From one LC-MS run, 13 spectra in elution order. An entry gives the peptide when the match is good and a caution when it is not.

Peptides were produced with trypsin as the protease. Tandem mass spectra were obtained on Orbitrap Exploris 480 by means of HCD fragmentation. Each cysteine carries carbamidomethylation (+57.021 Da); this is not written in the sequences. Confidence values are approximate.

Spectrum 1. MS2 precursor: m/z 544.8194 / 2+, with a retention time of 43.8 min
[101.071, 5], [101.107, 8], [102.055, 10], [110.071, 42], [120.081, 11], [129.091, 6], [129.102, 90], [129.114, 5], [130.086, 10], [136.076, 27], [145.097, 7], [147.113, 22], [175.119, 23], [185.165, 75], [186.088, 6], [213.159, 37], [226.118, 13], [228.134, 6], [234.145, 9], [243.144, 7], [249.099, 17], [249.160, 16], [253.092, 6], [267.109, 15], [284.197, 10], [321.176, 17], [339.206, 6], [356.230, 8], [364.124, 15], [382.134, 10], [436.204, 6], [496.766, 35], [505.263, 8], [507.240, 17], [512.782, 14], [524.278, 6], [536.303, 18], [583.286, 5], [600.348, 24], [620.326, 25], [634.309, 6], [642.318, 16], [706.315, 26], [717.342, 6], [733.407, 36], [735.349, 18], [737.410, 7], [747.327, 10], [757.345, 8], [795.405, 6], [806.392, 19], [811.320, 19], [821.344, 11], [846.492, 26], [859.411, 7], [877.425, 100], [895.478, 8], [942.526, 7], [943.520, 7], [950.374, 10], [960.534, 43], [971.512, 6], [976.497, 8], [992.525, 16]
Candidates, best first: {"KNILLADSSK": 0.99}
Molecular formula: C47H85N13O16; Theoretical neutral mass: 1087.6237 Da; Explained intensity: 33%
Annotation:
ion	m/z
a1	101.107
y1-H2O	129.102
y1-NH3	130.086
y1	147.113
b2-NH3	226.118
y2	234.145
b2	243.144
y3	321.176
b3-NH3	339.206
b3	356.230
y4	436.204
y5	507.240
precursor-NH3^2	536.303
y6	620.326
y7	733.407
y8	846.492
b9	942.526
y9	960.534
Probably co-isolated: LVAATESGVDK [z=2] - b2 213.159, b3 284.197, y5 505.263, y6 634.309, y7 735.349, y8 806.392, y9 877.425, y10 976.497

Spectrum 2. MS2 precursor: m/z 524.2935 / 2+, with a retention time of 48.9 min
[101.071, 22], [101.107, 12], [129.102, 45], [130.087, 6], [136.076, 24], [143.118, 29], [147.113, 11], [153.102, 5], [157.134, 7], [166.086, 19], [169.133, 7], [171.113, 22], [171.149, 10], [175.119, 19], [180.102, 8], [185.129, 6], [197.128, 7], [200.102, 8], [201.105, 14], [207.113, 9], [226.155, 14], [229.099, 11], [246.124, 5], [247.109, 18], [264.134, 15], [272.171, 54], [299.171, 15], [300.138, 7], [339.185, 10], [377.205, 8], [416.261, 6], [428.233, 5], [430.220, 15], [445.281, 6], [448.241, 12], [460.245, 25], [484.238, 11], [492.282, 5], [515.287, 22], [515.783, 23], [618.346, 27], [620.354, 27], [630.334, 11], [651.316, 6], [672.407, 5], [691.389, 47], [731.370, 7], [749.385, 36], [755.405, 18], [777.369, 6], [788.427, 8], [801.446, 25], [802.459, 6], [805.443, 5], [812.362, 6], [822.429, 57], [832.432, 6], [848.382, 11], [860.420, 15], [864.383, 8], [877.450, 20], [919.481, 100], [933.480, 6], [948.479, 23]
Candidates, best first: {"KPMAGFIAGR": 0.99}
Molecular formula: C47H78N14O11S; Theoretical neutral mass: 1046.5695 Da; Explained intensity: 35%
Annotation:
ion	m/z
a1	101.107
y1	175.119
b2	226.155
int. PMA	300.138
b3-H2O	339.185
y4	416.261
b4	428.233
y9^2	460.245
precursor-H2O^2	515.287
precursor-NH3^2	515.783
y6	620.354
y7	691.389
y8	822.429
y9	919.481

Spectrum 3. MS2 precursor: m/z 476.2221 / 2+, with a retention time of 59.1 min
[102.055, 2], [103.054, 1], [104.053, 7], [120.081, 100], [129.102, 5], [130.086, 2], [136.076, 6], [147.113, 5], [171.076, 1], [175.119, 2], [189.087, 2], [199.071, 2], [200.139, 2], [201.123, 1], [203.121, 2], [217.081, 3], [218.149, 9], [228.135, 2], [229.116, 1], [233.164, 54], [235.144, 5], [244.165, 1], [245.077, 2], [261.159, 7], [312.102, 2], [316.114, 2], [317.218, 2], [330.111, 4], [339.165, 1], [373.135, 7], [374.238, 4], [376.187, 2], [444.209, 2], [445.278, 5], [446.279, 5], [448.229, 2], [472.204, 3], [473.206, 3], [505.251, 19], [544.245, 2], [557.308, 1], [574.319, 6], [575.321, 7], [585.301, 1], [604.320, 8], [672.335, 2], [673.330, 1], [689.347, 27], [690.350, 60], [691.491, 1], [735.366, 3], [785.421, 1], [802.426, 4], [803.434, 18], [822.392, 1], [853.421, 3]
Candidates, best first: {"ESMVGSWR": 0.90}
Molecular formula: C40H62N12O13S; Theoretical neutral mass: 950.4280 Da; Explained intensity: 13%
Annotation:
ion	m/z
a1	102.055
immonium M	104.053
y1	175.119
a2	189.087
b2-H2O	199.071
b2	217.081
b3-H2O	330.111
y3	448.229
y4	505.251
y5	604.320
y6	735.366
y7	822.392
Probably co-isolated: FLDEAGVAK [z=2] - y1 147.113, y2 218.149, b2 261.159, y3 317.218, y4 374.238, b3 376.187, y5 445.278, y6 574.319, y7 689.347, y8 802.426

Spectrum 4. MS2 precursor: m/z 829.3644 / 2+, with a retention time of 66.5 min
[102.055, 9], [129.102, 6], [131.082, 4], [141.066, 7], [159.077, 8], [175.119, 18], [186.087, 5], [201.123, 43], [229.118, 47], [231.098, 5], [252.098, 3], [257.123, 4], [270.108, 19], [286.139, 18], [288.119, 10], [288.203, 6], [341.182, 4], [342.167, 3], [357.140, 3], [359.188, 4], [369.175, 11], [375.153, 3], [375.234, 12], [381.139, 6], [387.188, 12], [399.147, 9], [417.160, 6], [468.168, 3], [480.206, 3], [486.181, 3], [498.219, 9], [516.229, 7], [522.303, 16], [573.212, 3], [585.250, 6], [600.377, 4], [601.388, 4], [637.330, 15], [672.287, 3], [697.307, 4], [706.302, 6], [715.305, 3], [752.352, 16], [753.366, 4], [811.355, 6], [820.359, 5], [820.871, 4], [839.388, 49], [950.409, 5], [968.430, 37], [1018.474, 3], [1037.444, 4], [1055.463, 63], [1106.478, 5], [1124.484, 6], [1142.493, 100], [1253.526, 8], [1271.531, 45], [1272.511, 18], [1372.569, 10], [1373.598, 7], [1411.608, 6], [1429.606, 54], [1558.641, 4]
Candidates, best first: {"VEGTESSESDDFSLR": 0.99}
Molecular formula: C67H104N18O31; Theoretical neutral mass: 1656.7115 Da; Explained intensity: 84%
Annotation:
ion	m/z
immonium E	102.055
int. GT-CO	131.082
int. GT-H2O	141.066
int. GT	159.077
y1	175.119
a2	201.123
b2	229.118
int. TE	231.098
int. EGT-H2O	270.108
b3	286.139
int. EGT	288.119
y2	288.203
b4-H2O	369.175
int. GTES	375.153
y3	375.234
b4	387.188
int. EGTE	417.160
b5-H2O	498.219
b5	516.229
y4	522.303
b6-H2O	585.250
y5	637.330
b7-H2O	672.287
y13-H2O^2	706.302
y13^2	715.305
y6	752.352
precursor-H2O^2	820.359
y7	839.388
y8	968.430
y9-H2O	1037.444
y9	1055.463
y10-H2O	1124.484
y10	1142.493
y11-H2O	1253.526
y11	1271.531
y13-H2O	1411.608
y13	1429.606
y14	1558.641

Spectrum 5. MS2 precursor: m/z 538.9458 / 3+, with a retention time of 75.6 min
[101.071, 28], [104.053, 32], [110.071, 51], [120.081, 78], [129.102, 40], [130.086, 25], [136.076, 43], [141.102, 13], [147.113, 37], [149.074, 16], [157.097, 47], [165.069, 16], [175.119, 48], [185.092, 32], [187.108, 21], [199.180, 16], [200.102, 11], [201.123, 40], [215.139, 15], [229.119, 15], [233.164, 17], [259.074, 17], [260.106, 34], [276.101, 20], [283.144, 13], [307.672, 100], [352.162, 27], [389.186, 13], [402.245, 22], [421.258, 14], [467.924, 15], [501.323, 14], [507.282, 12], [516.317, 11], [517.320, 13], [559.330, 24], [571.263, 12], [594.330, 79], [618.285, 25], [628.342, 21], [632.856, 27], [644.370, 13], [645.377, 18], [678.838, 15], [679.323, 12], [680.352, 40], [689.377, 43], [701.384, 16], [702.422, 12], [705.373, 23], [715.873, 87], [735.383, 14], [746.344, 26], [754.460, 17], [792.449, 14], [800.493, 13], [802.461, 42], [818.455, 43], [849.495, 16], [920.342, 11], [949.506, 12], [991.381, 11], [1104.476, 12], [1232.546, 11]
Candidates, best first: {"SPAGDPVRIEGDVFR": 0.90}
Molecular formula: C70H111N21O23; Theoretical neutral mass: 1613.8162 Da; Explained intensity: 25%; From protein: Regulatory protein VirG (RL1881, Q1MI35); Species: Rhizobium johnstonii
Annotation:
ion	m/z
immonium F	120.081
a2	157.097
y1	175.119
b2	185.092
y3	421.258
y10^2	594.330
y12^2	680.352
y13^2	715.873

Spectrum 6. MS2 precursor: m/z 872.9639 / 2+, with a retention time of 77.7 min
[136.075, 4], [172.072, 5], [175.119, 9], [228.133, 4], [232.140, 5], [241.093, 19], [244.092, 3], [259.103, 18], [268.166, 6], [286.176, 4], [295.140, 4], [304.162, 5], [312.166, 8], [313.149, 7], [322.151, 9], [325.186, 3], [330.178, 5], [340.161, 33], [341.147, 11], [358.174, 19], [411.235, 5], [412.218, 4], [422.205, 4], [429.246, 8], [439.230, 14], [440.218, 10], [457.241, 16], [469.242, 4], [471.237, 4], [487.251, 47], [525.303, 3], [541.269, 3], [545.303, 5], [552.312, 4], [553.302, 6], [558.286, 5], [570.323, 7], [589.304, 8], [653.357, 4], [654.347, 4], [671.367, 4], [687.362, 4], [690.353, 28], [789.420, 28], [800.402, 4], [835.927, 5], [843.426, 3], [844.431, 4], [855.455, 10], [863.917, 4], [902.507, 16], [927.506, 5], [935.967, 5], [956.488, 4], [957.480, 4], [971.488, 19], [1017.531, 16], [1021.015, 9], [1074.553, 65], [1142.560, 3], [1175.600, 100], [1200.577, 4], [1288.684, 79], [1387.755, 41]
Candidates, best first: {"GNSVVITGDIVTTNQAR": 0.99}
Molecular formula: C72H125N23O27; Theoretical neutral mass: 1743.9115 Da; Explained intensity: 73%
Annotation:
ion	m/z
b2	172.072
y1	175.119
b3-H2O	241.093
b3	259.103
int. SVV-H2O	268.166
int. SVV	286.176
a4	330.178
b4-H2O	340.161
b4-NH3	341.147
b4	358.174
a5	429.246
b5-H2O	439.230
b5-NH3	440.218
b5	457.241
y4-NH3	471.237
b6-H2O	552.312
b6-NH3	553.302
b6	570.323
y5	589.304
b7-H2O	653.357
b7-NH3	654.347
b7	671.367
y6	690.353
y7	789.420
b9	843.426
y8	902.507
y9	1017.531
y10	1074.553
y11	1175.600
y12	1288.684
y13	1387.755

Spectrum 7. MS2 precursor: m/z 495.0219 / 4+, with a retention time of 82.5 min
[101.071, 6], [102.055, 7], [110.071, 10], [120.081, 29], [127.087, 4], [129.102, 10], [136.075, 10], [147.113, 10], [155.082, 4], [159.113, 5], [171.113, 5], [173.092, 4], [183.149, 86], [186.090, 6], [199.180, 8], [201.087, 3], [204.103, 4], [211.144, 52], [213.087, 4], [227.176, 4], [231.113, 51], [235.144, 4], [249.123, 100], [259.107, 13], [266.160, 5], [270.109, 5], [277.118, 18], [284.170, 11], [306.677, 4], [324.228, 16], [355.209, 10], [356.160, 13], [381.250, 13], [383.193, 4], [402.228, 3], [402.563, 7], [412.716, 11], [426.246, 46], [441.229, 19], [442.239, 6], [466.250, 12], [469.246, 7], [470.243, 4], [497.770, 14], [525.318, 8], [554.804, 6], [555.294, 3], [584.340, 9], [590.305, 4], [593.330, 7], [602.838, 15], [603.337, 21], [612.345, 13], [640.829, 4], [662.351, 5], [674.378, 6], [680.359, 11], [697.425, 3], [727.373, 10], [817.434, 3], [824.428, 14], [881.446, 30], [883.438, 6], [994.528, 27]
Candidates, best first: {"KGVLDALTAAGYKEGENLK": 0.90}
Molecular formula: C87H145N23O29; Theoretical neutral mass: 1976.0579 Da; Explained intensity: 8%
Annotation:
ion	m/z
immonium E	102.055
y1-H2O	129.102
immonium Y	136.075
y1	147.113
b4-NH3	381.250
b6	584.340
y11^2	590.305
y12^2	640.829
b7	697.425
y7	817.434
Probably co-isolated: EFPILGPDSVAAHK [z=3] - b2 277.118, y2 284.170, y3 355.209, y4 426.246, y5 525.318, y6 612.345, y7 727.373, y8 824.428, y9 881.446, y10 994.528

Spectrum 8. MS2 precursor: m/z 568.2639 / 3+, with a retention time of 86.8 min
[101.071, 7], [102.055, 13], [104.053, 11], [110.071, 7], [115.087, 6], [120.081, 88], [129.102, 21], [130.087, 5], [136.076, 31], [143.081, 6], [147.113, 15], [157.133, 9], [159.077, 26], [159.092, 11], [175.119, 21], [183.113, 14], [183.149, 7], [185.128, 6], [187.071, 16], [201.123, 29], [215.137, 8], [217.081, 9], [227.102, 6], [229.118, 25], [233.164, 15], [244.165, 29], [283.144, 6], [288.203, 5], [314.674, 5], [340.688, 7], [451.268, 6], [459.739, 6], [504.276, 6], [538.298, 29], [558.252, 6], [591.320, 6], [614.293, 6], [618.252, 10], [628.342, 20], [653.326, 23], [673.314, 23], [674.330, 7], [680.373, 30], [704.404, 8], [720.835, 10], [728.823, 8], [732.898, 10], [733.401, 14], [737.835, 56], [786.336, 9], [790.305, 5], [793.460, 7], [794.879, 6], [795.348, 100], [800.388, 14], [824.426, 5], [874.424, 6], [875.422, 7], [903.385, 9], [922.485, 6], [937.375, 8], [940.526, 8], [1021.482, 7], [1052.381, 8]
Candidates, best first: {"LDEMREEFDSYLR": 0.99}
Molecular formula: C73H111N19O26S; Theoretical neutral mass: 1701.7668 Da; Explained intensity: 54%
Annotation:
ion	m/z
immonium E	102.055
immonium M	104.053
immonium F	120.081
immonium Y	136.076
y1	175.119
a2	201.123
b2	229.118
y2	288.203
y3	451.268
y4	538.298
b10-NH3^2	618.252
y5	653.326
y10^2	673.314
y11-H2O^2	728.823
y11^2	737.835
y12-H2O^2	786.336
y12^2	795.348
y6	800.388
b7	903.385

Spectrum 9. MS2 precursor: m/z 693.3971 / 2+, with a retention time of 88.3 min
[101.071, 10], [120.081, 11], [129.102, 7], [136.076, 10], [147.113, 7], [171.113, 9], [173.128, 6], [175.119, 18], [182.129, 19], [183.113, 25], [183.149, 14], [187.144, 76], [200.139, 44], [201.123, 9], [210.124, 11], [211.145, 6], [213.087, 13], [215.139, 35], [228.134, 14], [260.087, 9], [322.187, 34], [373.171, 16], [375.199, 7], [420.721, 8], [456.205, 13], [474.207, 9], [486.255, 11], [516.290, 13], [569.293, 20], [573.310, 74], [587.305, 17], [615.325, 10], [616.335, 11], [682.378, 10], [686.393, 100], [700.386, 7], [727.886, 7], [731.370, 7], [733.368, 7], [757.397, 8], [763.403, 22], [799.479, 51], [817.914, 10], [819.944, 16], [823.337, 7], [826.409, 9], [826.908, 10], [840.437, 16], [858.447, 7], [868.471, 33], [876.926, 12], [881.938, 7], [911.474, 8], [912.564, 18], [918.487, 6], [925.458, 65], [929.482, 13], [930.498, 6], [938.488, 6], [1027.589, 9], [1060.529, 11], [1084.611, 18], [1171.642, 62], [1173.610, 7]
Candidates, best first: {"TLSGDLIIGGANVR": 0.70, "TLSGDLLIGGANVR": 0.15}
The I/L forms fit the peaks equally well.
Annotation under the best match:
ion	m/z
int. IG	171.113
int. LS-CO	173.128
y1	175.119
int. LS-H2O	183.113
a2	187.144
int. LS	201.123
b2	215.139
int. IGG	228.134
int. SGD	260.087
int. LSGD	373.171
b5-H2O	456.205
y5	516.290
b6-H2O	569.293
y6	573.310
b6	587.305
b7-H2O	682.378
y7	686.393
b7	700.386
y8	799.479
y9	912.564
y10	1027.589
y11	1084.611
y12	1171.642

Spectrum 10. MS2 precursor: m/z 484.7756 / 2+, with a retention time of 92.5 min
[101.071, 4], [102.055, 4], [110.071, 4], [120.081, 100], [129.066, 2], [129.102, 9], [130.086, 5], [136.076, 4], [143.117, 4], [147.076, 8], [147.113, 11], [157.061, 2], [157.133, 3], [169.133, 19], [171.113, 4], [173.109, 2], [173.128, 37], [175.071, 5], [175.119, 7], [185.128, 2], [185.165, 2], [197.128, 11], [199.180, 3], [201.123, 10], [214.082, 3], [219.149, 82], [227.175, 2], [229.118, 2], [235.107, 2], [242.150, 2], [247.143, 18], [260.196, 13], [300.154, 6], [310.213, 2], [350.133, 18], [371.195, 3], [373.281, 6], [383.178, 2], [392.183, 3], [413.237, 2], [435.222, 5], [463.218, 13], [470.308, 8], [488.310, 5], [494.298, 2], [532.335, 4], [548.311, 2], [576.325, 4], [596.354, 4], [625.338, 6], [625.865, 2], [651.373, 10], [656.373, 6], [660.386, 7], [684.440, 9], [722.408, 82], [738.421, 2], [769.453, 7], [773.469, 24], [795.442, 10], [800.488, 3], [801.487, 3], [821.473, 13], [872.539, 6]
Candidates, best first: {"FVAYDLLK": 0.99}
Molecular formula: C48H73N9O12; Theoretical neutral mass: 967.5379 Da; Explained intensity: 63%
Annotation:
ion	m/z
immonium F	120.081
y1-H2O	129.102
y1-NH3	130.086
immonium Y	136.076
int. VA-CO	143.117
y1	147.113
int. VA	171.113
int. LL-CO	199.180
int. DL-CO	201.123
a2	219.149
int. LL	227.175
int. DL	229.118
int. AY	235.107
b2	247.143
y2	260.196
int. AYD	350.133
y3	373.281
int. YDL	392.183
int. AYDL	463.218
y4	488.310
y5	651.373
y6	722.408
y7	821.473
Probably co-isolated: SSGLMSFLK [z=2] - b2 175.071, y4 494.298, y5 625.338, y6 738.421, y7 795.442

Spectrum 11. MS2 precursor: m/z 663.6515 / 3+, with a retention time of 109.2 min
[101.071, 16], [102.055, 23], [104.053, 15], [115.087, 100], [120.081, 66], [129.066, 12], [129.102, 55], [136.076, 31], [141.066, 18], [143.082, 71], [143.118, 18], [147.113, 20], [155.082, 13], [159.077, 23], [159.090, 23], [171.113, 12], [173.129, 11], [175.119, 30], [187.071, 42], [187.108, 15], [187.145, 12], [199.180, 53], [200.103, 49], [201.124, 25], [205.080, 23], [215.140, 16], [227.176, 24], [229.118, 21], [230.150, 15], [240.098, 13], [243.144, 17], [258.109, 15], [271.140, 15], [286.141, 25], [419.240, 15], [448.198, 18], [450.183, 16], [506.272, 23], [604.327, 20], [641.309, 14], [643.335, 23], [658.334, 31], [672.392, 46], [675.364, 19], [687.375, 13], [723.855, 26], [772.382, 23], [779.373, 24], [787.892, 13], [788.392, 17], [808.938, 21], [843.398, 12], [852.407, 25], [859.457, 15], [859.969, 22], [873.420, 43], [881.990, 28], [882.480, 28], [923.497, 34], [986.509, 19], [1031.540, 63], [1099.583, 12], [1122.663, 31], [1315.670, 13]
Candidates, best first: {"ADVEQMSELLTEHSPFR": 0.99}
Molecular formula: C85H133N23O30S; Theoretical neutral mass: 1987.9309 Da; Explained intensity: 34%
Annotation:
ion	m/z
immonium Q	101.071
immonium E	102.055
immonium M	104.053
immonium F	120.081
a2	159.077
y1	175.119
b2	187.071
b3	286.141
y3	419.240
y4	506.272
y5	643.335
y11^2	658.334
y12^2	723.855
y6	772.382
y13-NH3^2	779.373
y13^2	787.892
y13^2 M+1	788.392
y14-H2O^2	843.398
y14^2	852.407
y7	873.420
y8	986.509
y9	1099.583
y11	1315.670
Probably co-isolated: AAGATGWLTKPFDPESLVK [z=3] - b2 143.082, y1 147.113, b3 200.103, b4 271.140, y6 672.392, y9 1031.540

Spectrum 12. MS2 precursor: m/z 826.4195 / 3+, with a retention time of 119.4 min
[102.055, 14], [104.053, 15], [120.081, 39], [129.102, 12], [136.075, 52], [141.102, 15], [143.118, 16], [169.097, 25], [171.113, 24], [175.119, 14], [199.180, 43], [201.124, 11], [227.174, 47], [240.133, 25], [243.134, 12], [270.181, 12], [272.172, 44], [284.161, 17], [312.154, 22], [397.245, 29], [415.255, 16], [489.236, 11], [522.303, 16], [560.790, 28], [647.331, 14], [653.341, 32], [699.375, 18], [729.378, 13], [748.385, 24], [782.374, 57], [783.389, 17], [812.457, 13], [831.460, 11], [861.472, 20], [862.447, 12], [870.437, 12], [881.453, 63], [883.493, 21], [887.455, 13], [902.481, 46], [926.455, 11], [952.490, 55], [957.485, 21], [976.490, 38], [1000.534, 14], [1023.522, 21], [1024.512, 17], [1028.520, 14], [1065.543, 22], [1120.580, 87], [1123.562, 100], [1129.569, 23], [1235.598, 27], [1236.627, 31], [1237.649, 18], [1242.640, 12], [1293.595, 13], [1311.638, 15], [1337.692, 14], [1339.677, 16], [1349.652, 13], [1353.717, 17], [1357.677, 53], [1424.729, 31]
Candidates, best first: {"ESLASGDKVLEIDPAAVEMSFIR": 0.90}
Molecular formula: C108H177N27O37S; Theoretical neutral mass: 2476.2519 Da; Explained intensity: 47%
Annotation:
ion	m/z
a1	102.055
immonium M	104.053
immonium F	120.081
int. PA-CO	141.102
int. AV-CO	143.118
int. PA	169.097
int. AV	171.113
y1	175.119
int. SL	201.124
int. PAA	240.133
int. LE	243.134
b3-H2O	312.154
y4	522.303
y10^2	560.790
y5	653.341
y6	782.374
y7	881.453
b9	887.455
y8	952.490
b10	1000.534
y9	1023.522
y20-H2O^2	1065.543
y10	1120.580
b11	1129.569
y11	1235.598
b12	1242.640
b13-H2O	1339.677
b13	1357.677

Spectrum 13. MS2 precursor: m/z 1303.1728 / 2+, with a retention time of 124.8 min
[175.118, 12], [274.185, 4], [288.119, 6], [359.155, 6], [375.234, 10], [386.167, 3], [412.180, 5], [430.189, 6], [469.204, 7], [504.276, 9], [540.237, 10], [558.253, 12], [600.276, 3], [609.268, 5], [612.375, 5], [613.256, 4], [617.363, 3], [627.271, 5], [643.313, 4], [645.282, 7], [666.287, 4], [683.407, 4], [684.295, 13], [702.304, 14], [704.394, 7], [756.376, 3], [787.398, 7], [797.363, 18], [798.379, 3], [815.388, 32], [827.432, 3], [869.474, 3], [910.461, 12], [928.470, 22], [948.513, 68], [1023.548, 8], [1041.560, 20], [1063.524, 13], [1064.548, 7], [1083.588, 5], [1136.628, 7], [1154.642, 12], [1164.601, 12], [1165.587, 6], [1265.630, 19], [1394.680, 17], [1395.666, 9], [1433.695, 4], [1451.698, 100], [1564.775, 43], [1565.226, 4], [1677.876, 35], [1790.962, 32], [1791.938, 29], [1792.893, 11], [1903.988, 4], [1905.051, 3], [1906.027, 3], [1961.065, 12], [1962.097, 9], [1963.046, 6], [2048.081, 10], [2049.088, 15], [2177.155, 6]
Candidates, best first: {"TADAAGASGIILLGETTDPFSLETVR": 0.65, "TADAAGASGIILIGETTDPFSLETVR": 0.30}
The I/L forms fit the peaks equally well.
Annotation under the best match:
ion	m/z
y1	175.118
y2	274.185
b3	288.119
b4	359.155
y3	375.234
b5-H2O	412.180
b5	430.189
b6-H2O	469.204
y4	504.276
b7-H2O	540.237
b7	558.253
y5	617.363
b8-H2O	627.271
b8	645.282
b9-H2O	684.295
b9	702.304
y6	704.394
a10	787.398
b10	815.388
b11-H2O	910.461
b11	928.470
y8	948.513
b12-H2O	1023.548
b12	1041.560
y9	1063.524
b13-H2O	1136.628
b13	1154.642
y10	1164.601
y11	1265.630
y12	1394.680
y13-H2O	1433.695
y13	1451.698
y14	1564.775
y15	1677.876
y16	1790.962
y18	1961.065
y19	2048.081
y19 M+1	2049.088